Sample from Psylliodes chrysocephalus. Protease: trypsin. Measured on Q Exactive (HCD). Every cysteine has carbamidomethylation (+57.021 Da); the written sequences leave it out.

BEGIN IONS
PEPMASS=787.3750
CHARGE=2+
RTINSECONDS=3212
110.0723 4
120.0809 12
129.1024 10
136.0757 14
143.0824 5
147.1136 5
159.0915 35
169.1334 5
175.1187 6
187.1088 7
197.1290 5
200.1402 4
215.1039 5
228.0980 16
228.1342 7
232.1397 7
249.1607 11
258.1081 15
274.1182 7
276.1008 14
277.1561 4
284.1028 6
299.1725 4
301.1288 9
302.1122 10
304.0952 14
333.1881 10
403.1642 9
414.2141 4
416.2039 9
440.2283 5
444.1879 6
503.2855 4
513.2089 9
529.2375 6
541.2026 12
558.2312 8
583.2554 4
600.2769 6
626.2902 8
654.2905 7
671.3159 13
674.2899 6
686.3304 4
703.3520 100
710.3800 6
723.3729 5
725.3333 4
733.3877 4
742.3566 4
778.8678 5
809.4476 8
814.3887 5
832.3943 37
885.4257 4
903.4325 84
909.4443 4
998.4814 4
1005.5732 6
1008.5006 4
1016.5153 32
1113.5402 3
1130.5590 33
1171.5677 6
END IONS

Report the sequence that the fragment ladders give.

The precursor's neutral mass is 1572.735 Da, given m/z 787.3750 and charge 2+.

y ladder from the C-terminus, baseline water + proton = 19.018:
y1 175.1187: +156.1009 = R
y2 232.1397: +57.0210 = G
y3 333.1881: +101.0484 = T
y ion 703.3520: +370.1639 = a gap of unknown composition
y ion 832.3943: +129.0423 = E
y ion 903.4325: +71.0382 = A
y ion 1016.5153: +113.0828 = L/I
y ion 1130.5590: +114.0437 = N
From the last y ion to the whole peptide (MH+): 443.18 = a gap of unknown composition

Starting from a proton (1.007), the b series reads from the N-terminus:
b2 143.0824: +142.0751 = tentatively A + A
b3 258.1081: +115.0257 = D
b4 444.1879: +186.0798 = W
b5 558.2312: +114.0433 = N
b6 671.3159: +113.0847 = L/I
b7 742.3566: +71.0407 = A

Putting the steps together: {142.0751}DWNLAE{370.1639}TGR. This is not a full sequence. L = Leu or Ile.

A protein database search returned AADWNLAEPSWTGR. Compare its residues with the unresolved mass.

Gap 142.0751 -> AA (142.074)
Gap 370.1639 -> PSW (370.164)
The whole peptide comes to 1572.732 Da, against 1572.735 measured.

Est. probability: 0.99
Fragment ions: y6 703.35, y8 903.43, y7 832.39, immonium W 159.09, y10 1130.56, y9 1016.52, b3 258.11, b6 671.32, b5-NH3 541.20, internal DW 302.11, y3 333.19, internal WN 301.13, b5 558.23, internal SW 274.12, b6-NH3 654.29, y2 232.14, internal NL 228.13, y1 175.12, b4 444.19, internal DWNL 529.24, b2 143.08, y7-H2O 814.39, internal WNL 414.21, b7 742.36, y8-H2O 885.43, internal NL-CO 200.14, internal NLA 299.17, y6-NH3 686.33, y10-NH3 1113.54